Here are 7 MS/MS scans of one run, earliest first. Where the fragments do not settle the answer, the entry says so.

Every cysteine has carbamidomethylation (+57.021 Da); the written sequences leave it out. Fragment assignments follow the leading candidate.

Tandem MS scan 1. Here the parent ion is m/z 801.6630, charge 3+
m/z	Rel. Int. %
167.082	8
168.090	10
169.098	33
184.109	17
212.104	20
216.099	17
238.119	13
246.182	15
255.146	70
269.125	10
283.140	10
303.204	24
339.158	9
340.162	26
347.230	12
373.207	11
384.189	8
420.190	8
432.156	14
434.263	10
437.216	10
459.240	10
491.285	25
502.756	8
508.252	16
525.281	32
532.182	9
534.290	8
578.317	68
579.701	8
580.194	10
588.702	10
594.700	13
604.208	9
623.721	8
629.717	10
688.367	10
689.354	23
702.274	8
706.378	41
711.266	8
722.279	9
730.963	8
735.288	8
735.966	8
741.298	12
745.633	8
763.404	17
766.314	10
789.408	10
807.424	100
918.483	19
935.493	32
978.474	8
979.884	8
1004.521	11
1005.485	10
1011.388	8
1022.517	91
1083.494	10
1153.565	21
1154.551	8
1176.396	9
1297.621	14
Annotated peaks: 246.18 -> y2, 347.23 -> y3, 434.26 -> y4, 491.29 -> y5, 578.32 -> y6, 706.38 -> y7, 807.42 -> y8, 935.49 -> y9, 1022.52 -> y10, 1153.57 -> y11, 1297.62 -> y13, 745.63 -> y23^3, 169.10 -> b2, 283.14 -> b3, 384.19 -> b4, 688.37 -> y7-H2O, 689.35 -> y7-NH3, 789.41 -> y8-H2O, 459.24 -> y9-H2O^2, 1005.49 -> y10-NH3, 502.76 -> y10-H2O^2, 255.15 -> a3, 184.11 -> int. PN-CO, 212.10 -> int. PN, 216.10 -> int. NT
Putative IDs:
#1 APNTPASGANGDGSMSQTQSGSTVK with an iron(III) ion in place of three protons (+52.911 Da) (unlocalised) | strong

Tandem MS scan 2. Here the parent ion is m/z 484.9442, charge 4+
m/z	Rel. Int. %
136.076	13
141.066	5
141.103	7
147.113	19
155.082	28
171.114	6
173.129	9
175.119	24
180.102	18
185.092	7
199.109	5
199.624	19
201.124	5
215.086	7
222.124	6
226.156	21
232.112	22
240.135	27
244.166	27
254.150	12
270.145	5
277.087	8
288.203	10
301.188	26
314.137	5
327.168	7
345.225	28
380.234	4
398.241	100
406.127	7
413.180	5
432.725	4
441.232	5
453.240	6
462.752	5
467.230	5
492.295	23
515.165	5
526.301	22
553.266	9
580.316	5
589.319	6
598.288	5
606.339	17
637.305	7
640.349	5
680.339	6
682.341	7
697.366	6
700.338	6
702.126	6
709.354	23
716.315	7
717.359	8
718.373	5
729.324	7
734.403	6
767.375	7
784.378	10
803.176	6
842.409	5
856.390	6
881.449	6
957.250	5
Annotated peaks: 147.11 -> y1, 244.17 -> y2, 301.19 -> y3, 398.24 -> y4, 199.62 -> y4^2, 526.30 -> y6, 640.35 -> y7, 697.37 -> y8, 881.45 -> y10, 441.23 -> y10^2, 277.09 -> b2, 406.13 -> b3, 803.18 -> b7, 957.25 -> b9, 226.16 -> y2-H2O, 680.34 -> y8-NH3, 767.38 -> y9-NH3, 254.15 -> int. PGV, 413.18 -> int. PSGNG
Putative IDs:
#1 M[+15.9949]EEESGAPGVPSGNGAPGPK, carrying an iron(III) ion in place of three protons (+52.911 Da) at an undetermined site | strong

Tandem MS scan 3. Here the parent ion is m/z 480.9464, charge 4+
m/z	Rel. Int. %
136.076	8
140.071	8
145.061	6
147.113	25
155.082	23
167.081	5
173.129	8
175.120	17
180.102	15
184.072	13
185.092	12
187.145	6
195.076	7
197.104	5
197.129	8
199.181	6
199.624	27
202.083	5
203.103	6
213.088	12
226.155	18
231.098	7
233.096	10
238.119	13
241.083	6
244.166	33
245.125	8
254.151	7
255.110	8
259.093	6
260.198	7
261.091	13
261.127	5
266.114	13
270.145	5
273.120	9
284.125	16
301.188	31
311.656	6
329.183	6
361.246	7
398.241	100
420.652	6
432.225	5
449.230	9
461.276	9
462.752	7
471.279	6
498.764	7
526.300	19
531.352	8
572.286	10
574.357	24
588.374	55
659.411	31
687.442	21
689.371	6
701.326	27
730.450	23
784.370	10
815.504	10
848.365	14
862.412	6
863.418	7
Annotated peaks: 147.11 -> y1, 244.17 -> y2, 301.19 -> y3, 398.24 -> y4, 199.62 -> y4^2, 526.30 -> y6, 261.09 -> b2, 226.16 -> y2-H2O, 432.23 -> y10-H2O^2, 233.10 -> a2, 254.15 -> int. PGV
Putative IDs:
#1 MEEESGAPGVPSGNGAPGPK plus an iron(III) ion in place of three protons (+52.911 Da), site not determined | weak

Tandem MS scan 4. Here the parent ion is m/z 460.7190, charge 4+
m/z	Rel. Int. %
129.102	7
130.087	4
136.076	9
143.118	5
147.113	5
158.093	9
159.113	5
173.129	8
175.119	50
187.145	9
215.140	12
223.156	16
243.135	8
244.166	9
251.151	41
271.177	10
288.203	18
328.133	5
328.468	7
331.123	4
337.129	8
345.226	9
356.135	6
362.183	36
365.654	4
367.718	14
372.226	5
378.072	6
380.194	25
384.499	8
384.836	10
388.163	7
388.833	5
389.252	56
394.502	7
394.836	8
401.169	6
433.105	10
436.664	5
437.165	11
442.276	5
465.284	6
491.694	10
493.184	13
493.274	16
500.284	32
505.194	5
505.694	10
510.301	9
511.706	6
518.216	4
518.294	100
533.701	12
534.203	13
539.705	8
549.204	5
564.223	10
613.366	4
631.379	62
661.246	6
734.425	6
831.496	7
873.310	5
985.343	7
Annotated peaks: 175.12 -> y1, 288.20 -> y2, 389.25 -> y3, 518.29 -> y4, 631.38 -> y5, 831.50 -> y7, 251.15 -> b2, 380.19 -> b3, 493.27 -> b4, 436.66 -> b7^2, 505.19 -> b8^2, 337.13 -> b8^3, 158.09 -> y1-NH3, 271.18 -> y2-NH3, 372.23 -> y3-NH3, 500.28 -> y4-H2O, 613.37 -> y5-H2O, 362.18 -> b3-H2O, 539.71 -> b9-H2O^2, 223.16 -> a2, 465.28 -> a4, 187.15 -> int. TL-CO, 215.14 -> int. TL, 243.14 -> int. LE
Putative IDs:
#1 HLEINPDHSIIETLR plus an iron(III) ion in place of three protons (+52.911 Da), site not determined | strong

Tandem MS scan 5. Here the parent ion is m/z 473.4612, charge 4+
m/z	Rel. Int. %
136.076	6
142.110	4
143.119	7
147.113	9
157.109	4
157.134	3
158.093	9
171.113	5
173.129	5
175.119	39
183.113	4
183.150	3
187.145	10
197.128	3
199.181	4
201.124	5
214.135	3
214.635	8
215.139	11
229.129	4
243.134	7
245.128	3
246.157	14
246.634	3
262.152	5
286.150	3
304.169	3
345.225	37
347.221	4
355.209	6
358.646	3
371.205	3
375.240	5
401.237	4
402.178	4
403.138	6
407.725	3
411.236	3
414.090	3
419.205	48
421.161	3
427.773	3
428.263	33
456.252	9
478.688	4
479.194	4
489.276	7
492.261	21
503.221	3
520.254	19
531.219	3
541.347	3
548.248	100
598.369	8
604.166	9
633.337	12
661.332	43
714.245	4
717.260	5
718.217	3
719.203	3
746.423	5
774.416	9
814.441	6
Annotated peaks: 175.12 -> y1, 246.16 -> y2, 345.23 -> y3, 492.26 -> y4, 246.63 -> y4^2, 419.21 -> b3, 548.25 -> b4, 661.33 -> b5, 774.42 -> b6, 157.11 -> y1-H2O, 158.09 -> y1-NH3, 229.13 -> y2-NH3, 428.26 -> y4-CH4SO, 214.64 -> y4-CH4SO^2, 541.35 -> y5-CH4SO, 598.37 -> y6-CH4SO, 402.18 -> b3-NH3, 531.22 -> b4-NH3, 520.25 -> a4, 633.34 -> a5, 746.42 -> a6, 143.12 -> int. GI-CO, 171.11 -> int. GI, 215.14 -> int. EI-CO, 243.13 -> int. EI
Putative IDs:
#1 RFDEILEASDGIM[+15.9949]VAR plus an iron(III) ion in place of three protons (+52.911 Da), site not determined | strong

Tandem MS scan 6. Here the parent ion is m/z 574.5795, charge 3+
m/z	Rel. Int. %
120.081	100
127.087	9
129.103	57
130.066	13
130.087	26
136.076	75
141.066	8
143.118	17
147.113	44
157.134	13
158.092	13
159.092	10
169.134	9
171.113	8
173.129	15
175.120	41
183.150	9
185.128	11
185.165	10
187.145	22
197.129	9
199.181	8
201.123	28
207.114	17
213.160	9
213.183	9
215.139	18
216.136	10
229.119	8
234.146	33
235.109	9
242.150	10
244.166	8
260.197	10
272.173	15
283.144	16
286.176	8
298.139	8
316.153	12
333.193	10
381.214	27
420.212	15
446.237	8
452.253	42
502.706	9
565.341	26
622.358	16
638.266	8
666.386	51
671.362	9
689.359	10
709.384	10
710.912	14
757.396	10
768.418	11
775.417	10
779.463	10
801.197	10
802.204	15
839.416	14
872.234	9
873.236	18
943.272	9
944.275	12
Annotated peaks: 147.11 -> y1, 234.15 -> y2, 381.21 -> y3, 452.25 -> y4, 565.34 -> y5, 666.39 -> y6, 779.46 -> y7, 235.11 -> b2, 801.20 -> b7, 872.23 -> b8, 943.27 -> b9, 129.10 -> y1-H2O, 130.09 -> y1-NH3, 216.14 -> y2-H2O, 207.11 -> a2, 157.13 -> int. AI-CO, 185.13 -> int. AI, 187.15 -> int. IT-CO, 197.13 -> int. IT-H2O, 215.14 -> int. IT, 286.18 -> int. AIT, 120.08 -> imm. F, 136.08 -> imm. Y
Putative IDs:
#1 YAGPEDDAAITLAFSK with an iron(III) ion in place of three protons (+52.911 Da) (unlocalised) | strong

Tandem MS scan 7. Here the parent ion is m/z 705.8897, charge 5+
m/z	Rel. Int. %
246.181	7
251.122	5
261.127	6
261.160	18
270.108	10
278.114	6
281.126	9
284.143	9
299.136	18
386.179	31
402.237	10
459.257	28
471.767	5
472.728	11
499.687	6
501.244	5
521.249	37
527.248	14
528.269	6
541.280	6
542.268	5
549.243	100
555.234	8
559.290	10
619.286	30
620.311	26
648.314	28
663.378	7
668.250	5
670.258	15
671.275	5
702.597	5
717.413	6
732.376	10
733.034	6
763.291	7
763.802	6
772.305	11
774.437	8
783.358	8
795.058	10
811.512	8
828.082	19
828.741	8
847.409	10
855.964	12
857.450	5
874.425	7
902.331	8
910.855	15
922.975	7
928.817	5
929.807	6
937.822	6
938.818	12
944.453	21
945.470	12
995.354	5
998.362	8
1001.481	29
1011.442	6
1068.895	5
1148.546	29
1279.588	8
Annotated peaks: 402.24 -> y4, 459.26 -> y5, 619.29 -> y6, 732.38 -> y7, 847.41 -> y8, 944.45 -> y9, 472.73 -> y9^2, 1001.48 -> y10, 501.24 -> y10^2, 1148.55 -> y11, 1279.59 -> y12, 261.16 -> b2, 559.29 -> b5, 763.29 -> b13^2, 541.28 -> b5-H2O, 542.27 -> b5-NH3, 270.11 -> int. GPD, 281.13 -> int. PNS-H2O, 299.14 -> int. PNS, 527.25 -> int. PNSLD
Putative IDs:
#1 LFPNSLDQTDM[+15.9949]HGDSEYNIMFGPDICGPGTK plus an iron(III) ion in place of three protons (+52.911 Da), site not determined | very weak

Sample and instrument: The sample was taken from Homo sapiens. The study maps proteins released by human myeloid cells undergoing TNF-induced apoptosis or necroptosis using label-free proteomics in time-course experiments. These runs are total proteomes of cells treated with vehicle, a caspase inhibitor, or TNF plus a SMAC mimetic for 1 to 7 hours. Experimental condition: time: 7 h; method: label-free. The peptides come from proteins digested with trypsin. Ion dissociation was performed by HCD.